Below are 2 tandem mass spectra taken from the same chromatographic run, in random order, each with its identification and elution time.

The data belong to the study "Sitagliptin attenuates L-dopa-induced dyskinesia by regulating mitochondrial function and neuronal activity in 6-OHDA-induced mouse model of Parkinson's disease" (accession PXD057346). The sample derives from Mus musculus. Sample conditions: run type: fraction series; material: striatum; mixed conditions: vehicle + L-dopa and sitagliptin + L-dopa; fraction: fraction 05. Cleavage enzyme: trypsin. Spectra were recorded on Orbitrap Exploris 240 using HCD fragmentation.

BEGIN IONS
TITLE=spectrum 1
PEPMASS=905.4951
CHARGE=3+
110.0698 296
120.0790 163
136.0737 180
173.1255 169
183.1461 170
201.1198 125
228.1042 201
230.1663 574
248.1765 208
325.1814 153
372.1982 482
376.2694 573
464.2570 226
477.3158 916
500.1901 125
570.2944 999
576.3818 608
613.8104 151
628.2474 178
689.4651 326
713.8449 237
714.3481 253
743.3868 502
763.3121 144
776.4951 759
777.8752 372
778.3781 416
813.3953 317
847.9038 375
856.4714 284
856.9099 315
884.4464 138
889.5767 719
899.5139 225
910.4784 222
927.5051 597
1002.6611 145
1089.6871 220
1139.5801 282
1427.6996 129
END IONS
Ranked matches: {"[TMT6plex]-RNQDLAPN[Deamidated]SAEQASILSLVTK[TMT6plex]": "98%"}
Annotation:
SI-CO internal: 173.1255
SI internal: 201.1198
cleaved tag: 230.1663
b_4++: 372.1982
y_1: 376.2694
b_6++: 464.2570
y_2: 477.3158
PN[Deamidated]SAE internal: 500.1901
b_8++: 570.2944
y_3: 576.3818
b_9++: 613.8104
PN[Deamidated]SAEQ internal: 628.2474
y_4: 689.4651
b_11++: 713.8449
b_11++ iso1: 714.3481
b_4: 743.3868
y_5: 776.4951
b_12++: 777.8752
b_12++ iso1: 778.3781
b_13++: 813.3953
b_14-H2O++: 847.9038
b_5: 856.4714
b_14++: 856.9099
y_6: 889.5767
a_6: 899.5139
b_6-NH3: 910.4784
b_6: 927.5051
y_7: 1002.6611
y_8: 1089.6871
b_8: 1139.5801
Eluted at 85.5 min

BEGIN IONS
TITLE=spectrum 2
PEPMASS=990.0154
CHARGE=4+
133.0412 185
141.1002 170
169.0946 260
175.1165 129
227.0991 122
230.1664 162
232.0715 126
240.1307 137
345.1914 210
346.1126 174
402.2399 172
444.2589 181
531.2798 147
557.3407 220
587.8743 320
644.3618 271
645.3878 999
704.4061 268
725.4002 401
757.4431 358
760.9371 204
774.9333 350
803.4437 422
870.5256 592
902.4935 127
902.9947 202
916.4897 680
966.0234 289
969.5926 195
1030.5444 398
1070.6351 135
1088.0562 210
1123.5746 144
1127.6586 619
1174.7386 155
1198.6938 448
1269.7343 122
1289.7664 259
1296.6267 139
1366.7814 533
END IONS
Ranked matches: {"[TMT6plex]-DVLFLK[TMT6plex]DC[Carbamidomethyl]VGPEVEN[Deamidated]AC[Carbamidomethyl]ANPAAGTVILLENLR": "90%"}
Annotation:
immonium C(cam): 133.0412
PA-CO internal: 141.1002
PA internal: 169.0946
y_1: 175.1165
PE internal: 227.0991
cleaved tag: 230.1664
AC[Carbamidomethyl] internal: 232.0715
PAA internal: 240.1307
b_1: 345.1914
C[Carbamidomethyl]AN internal: 346.1126
y_3: 402.2399
b_2: 444.2589
y_4: 531.2798
b_3: 557.3407
b_6++: 587.8743
y_5: 644.3618
b_7++: 645.3878
b_4: 704.4061
b_8++: 725.4002
y_6: 757.4431
b_9++: 774.9333
b_10++: 803.4437
y_7: 870.5256
b_12++: 916.4897
b_13++: 966.0234
y_8: 969.5926
b_14++: 1030.5444
y_9: 1070.6351
b_15++: 1088.0562
b_16++: 1123.5746
y_10: 1127.6586
b_6: 1174.7386
y_11: 1198.6938
y_12: 1269.7343
b_7: 1289.7664
y_13: 1366.7814
Eluted at 118.1 min